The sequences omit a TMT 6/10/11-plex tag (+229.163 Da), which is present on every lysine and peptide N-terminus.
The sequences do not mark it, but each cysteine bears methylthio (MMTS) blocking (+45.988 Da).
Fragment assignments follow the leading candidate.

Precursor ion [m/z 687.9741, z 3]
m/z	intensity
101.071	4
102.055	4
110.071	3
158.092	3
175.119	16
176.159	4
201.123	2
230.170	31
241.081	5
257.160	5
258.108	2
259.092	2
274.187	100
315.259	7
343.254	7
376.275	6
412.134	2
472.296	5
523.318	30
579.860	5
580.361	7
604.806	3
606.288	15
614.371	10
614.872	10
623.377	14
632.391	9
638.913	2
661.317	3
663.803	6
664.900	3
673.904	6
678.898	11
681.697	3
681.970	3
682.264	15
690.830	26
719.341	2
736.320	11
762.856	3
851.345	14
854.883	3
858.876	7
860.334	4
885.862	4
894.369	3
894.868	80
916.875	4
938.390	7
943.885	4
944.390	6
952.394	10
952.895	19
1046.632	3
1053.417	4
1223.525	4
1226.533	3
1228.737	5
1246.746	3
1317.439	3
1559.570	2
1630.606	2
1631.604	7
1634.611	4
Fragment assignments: 102.055 -> E immonium; 158.092 -> y_1-NH3; 175.119 -> y_1; 230.170 -> whole tag; 257.160 -> y_2-NH3; 274.187 -> y_2; 315.259 -> a_1; 343.254 -> b_1; 472.296 -> b_2; 604.806 -> b_6++; 606.288 -> y_9++; 663.803 -> y_10++; 681.970 -> precursor-H2O+++; 682.264 -> y_6; 690.830 -> b_8++; 719.341 -> b_9++; 736.320 -> b_4; 762.856 -> b_10++; 851.345 -> b_5; 860.334 -> y_13++; 885.862 -> b_12-H2O++; 894.868 -> b_12++
Shortlist:
#1 IECDDKGDGSCDVR - 99%
Modified residues: only the fixed ones
Formula: C75[13C]8H138N20[15N]2O30S4
Mass error: -1.8 ppm
Share of listed intensity explained: 60%
Bond coverage: 10 of 13
Residues whose order the peaks leave open: C3-D4, G7-D8, C11-D12

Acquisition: Sample from Mus musculus. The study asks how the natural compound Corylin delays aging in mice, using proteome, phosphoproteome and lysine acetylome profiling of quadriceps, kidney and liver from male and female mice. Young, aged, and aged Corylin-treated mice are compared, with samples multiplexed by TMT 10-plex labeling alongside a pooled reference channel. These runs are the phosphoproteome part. Recorded for this sample: strain: C57BL/6J; material: quadriceps muscle; extract: TiO2 phosphopeptide enrichment (acetyl-lysine flow-through); sex: female; mixed groups: young, aged, aged + Corylin, pooled reference. Protease used: trypsin. Instrument used: Orbitrap Fusion Lumos.